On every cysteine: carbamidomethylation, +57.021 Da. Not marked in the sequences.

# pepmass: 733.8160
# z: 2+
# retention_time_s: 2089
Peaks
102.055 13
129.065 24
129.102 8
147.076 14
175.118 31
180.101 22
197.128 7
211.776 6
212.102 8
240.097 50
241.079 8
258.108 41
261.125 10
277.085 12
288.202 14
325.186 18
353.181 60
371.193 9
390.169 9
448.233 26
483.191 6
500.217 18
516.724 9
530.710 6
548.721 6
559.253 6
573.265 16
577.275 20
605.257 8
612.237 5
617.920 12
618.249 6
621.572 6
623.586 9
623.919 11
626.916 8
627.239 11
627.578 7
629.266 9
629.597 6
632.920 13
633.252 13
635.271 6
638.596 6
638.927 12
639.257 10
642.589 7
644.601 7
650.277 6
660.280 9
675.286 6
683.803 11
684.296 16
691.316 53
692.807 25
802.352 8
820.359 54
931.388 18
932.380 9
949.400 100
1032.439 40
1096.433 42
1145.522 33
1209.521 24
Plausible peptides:
1. EQLM(+15.99)EENECLR: 99%
Chemical formula: C57H95N17O24S2
Precursor mass error: -0.2 ppm
Matched intensity: 67%
Bond coverage: 9 of 10
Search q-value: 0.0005
Measured neutral mass: 1465.617 Da
Interpreted peaks: {"a1": 102.055, "y1": 175.118, "b2-H2O": 240.097, "b2-NH3": 241.079, "b2": 258.108, "LM(+15.99) internal": 261.125, "M(+15.99)E internal": 277.085, "y2": 288.202, "b3-H2O": 353.181, "b3": 371.193, "LM(+15.99)E internal": 390.169, "y3": 448.233, "b4-H2O": 500.217, "y8-CH4SO++": 516.724, "y8++": 548.721, "y9-CH4SO++": 573.265, "y4": 577.275, "y9++": 605.257, "y5": 691.316, "y6-H2O": 802.352, "y6": 820.359, "y7-H2O": 931.388, "y7-NH3": 932.380, "y7": 949.400, "y8-CH4SO": 1032.439, "y8": 1096.433, "y9-CH4SO": 1145.522, "y9": 1209.521}

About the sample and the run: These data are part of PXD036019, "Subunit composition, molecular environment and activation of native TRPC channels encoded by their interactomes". The study's record names Mus musculus and Rattus norvegicus. The peptides come from proteins digested with trypsin.